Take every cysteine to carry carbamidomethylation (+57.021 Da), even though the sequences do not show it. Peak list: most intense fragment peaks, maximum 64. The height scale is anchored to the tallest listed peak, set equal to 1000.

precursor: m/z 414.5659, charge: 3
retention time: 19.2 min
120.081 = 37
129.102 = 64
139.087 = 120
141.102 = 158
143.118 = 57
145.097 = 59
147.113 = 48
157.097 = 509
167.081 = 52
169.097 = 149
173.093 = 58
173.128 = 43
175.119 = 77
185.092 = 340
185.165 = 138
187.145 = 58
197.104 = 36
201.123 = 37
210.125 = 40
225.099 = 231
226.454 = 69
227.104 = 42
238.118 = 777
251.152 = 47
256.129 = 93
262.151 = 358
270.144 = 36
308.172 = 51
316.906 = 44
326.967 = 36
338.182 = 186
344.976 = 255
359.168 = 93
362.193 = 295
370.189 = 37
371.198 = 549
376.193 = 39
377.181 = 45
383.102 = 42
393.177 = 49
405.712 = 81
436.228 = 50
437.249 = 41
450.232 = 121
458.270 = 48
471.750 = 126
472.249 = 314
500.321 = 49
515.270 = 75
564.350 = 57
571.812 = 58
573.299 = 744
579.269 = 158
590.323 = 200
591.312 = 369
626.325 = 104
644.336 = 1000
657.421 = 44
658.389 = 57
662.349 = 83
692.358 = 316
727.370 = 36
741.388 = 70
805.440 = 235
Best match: VLSHIIESSTR
Estimated probability: 90%
Elemental formula: C53H92N16O18
Calculated monoisotopic mass: 1240.6776 Da
Bond coverage: 8 of 10
Residues the ladder does not order: S8-T10
Annotated peaks: {"y1": 175.119, "a2": 185.165, "b4-H2O 2+": 210.125, "b4": 437.249, "y4": 450.232, "y8 2+": 471.750, "y9 2+": 515.270, "y10 2+": 571.812, "y5": 579.269, "y6": 692.358, "y7": 805.440}

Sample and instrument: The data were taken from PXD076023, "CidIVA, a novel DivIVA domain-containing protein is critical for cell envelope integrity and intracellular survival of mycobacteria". Recorded for this sample: organism: Mycobacterium smegmatis; material: cell lysate immunoprecipitate; treatment: anti-FLAG pull-down; time: 12 h growth. Proteolytic enzyme: trypsin. Acquisition details: instrument orbitrap, fragmentation HCD.